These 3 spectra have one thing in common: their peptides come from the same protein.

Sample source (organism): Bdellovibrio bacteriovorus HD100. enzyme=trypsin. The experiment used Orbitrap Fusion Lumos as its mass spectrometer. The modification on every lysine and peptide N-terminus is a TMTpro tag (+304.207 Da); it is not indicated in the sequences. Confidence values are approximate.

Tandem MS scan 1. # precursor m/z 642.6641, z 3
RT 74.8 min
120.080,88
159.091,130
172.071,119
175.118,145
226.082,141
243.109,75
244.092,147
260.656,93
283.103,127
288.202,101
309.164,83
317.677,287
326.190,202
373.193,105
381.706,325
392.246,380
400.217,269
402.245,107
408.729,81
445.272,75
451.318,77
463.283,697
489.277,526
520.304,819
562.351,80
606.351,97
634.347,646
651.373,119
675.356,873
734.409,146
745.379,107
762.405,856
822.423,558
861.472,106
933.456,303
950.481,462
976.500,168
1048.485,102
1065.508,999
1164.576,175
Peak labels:
175.118: y1
288.202: y2
402.245: y3
489.277: y4
675.356: y5
822.423: y6
950.481: y7
1065.508: y8
1164.576: y9
392.246: b1
463.283: b2
520.304: b3
634.347: b4
762.405: b5
861.472: b6
976.500: b7
933.456: y7-NH3
1048.485: y8-NH3
445.272: b2-H2O
745.379: b5-NH3
606.351: a4
734.409: a5
172.071: int GN
243.109: int NQ
244.092: int DQ
120.080: imm F
159.091: imm W
Ranking:
1. SAGNQVDQFWSNIR: 99%

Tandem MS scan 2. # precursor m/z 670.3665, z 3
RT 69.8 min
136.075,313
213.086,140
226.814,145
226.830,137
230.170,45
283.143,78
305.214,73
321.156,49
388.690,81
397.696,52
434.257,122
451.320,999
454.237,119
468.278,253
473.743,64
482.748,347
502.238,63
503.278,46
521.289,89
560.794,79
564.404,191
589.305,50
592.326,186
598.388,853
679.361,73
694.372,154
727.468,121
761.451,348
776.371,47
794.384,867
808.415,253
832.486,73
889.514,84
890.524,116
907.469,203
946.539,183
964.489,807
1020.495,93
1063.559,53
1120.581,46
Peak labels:
451.320: y1
598.388: y2
761.451: y3
832.486: y4
889.514: y5
946.539: y6
434.257: b1
521.289: b2
592.326: b3
679.361: b4
794.384: b5
907.469: b6
964.489: b7
1063.559: b8
1120.581: b9
503.278: b2-H2O
776.371: b5-H2O
136.075: imm Y
305.214: intact tag
Ranking:
1. ESASDLGVGGAYFK: 99%

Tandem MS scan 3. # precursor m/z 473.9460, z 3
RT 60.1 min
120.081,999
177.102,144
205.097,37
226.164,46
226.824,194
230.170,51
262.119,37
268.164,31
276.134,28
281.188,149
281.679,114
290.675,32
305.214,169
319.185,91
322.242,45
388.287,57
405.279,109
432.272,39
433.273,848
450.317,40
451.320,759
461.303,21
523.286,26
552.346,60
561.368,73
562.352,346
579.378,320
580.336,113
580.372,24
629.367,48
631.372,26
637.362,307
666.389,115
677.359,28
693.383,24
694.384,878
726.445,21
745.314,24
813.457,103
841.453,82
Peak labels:
451.320: y1
226.164: y1 2+
579.378: y2
726.445: y3
433.273: b1
580.336: b2
637.362: b3
694.384: b4
841.453: b5
561.368: y2-H2O
562.352: y2-NH3
281.679: y2-NH3 2+
677.359: b4-NH3
405.279: a1
552.346: a2
666.389: a4
813.457: a5
177.102: int FG-CO
205.097: int FG
262.119: int FGG
276.134: int FQ
120.081: imm F
305.214: intact tag
Ranking:
1. QFGGFQK: 99%

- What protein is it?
  Uncharacterized protein (Bd2726, Q6MJP4).

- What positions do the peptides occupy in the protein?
  ESASDLGVGGAYFK (235-248), SAGNQVDQFWSNIR (320-333), QFGGFQK (334-340).

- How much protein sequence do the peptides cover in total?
  That is 35 of 924 residues, so 4%.